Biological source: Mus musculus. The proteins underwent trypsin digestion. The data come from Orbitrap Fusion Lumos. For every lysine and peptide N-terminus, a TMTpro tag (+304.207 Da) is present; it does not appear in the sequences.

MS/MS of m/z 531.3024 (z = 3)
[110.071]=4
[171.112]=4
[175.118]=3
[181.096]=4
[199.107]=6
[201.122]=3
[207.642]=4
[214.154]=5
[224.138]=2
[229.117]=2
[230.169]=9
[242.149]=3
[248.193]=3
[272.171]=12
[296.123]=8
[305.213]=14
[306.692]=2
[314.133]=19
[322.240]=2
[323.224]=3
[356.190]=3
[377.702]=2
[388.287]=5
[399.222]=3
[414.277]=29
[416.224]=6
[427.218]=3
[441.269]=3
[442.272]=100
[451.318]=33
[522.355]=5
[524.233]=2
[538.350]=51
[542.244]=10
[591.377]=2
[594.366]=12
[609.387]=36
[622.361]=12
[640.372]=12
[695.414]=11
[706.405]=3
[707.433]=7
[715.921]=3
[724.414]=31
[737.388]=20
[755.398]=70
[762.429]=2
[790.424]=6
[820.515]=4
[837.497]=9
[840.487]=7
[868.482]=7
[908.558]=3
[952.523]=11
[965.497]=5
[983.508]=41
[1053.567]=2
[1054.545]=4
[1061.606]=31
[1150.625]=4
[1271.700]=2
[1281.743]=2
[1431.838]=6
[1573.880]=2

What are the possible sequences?
1. HPTDLDASK [very high, 99%]

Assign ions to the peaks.
ion	m/z
y1	451.318
y2	538.350
y3	609.387
y4	724.414
y5	837.497
y6	952.523
y7	1053.567
y8	1150.625
b1	442.272
b3	640.372
b4	755.398
b5	868.482
b6	983.508
b7	1054.545
y3-H2O	591.377
y4-H2O	706.405
b3-H2O	622.361
b4-H2O	737.388
b6-H2O	965.497
a1	414.277
a5	840.487
int(PT-CO)	171.112
int(PT-H2O)	181.096
int(PT)	199.107
int(DL-CO)	201.122
int(DL)	229.117
int(PTD-H2O)	296.123
int(PTD)	314.133
int(PTDL)	427.218
int(PTDLD)	542.244
H immonium	110.071
intact tag	305.213

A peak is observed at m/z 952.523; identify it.
m/z 952.523 is assigned as y6, that is, the last 6 residues (DLDASK), charge 1+.